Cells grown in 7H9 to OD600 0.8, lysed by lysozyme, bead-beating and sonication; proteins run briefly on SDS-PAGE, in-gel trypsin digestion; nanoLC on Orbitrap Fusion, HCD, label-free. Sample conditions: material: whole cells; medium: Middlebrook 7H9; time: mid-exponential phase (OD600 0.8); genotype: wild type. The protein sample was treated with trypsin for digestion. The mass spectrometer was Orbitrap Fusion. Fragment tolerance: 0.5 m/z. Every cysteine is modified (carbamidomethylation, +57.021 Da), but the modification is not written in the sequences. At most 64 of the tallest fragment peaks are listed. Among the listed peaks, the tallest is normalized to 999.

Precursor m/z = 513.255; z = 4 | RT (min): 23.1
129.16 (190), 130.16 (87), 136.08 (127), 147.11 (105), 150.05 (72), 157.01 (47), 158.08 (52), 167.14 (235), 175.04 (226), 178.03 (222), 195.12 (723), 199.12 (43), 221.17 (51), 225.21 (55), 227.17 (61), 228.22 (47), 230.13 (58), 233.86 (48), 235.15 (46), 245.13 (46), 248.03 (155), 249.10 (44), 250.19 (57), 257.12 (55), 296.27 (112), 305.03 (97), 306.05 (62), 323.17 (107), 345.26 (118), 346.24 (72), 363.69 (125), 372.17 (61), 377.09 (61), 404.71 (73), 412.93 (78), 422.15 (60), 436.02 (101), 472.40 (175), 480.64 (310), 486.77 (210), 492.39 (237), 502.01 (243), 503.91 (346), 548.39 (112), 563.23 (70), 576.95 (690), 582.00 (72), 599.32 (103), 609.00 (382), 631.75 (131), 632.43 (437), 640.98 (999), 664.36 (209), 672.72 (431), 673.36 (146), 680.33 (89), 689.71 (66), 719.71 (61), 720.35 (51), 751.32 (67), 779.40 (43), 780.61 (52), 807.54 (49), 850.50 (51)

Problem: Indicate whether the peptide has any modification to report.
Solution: No modifications to list.

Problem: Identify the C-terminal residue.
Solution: It is lysine (K).

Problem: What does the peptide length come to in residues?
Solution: Its length is 17 residues.

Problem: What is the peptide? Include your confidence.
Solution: KDIHNYVEQNHPTPETK
Est. probability: 98%

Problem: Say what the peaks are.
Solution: 129.16 is y1-H2O, 136.08 is Imm-Y, 147.11 is y1, 227.17 is b2-NH3, 230.13 is y2-H2O, 248.03 is y2, 305.03 is b5++, 377.09 is y3, 436.02 is b7++

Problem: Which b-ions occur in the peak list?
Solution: b5 and b7.

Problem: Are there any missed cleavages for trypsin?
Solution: Number missed: 1, directly after K1.

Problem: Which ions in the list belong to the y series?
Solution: y1, y2 and y3.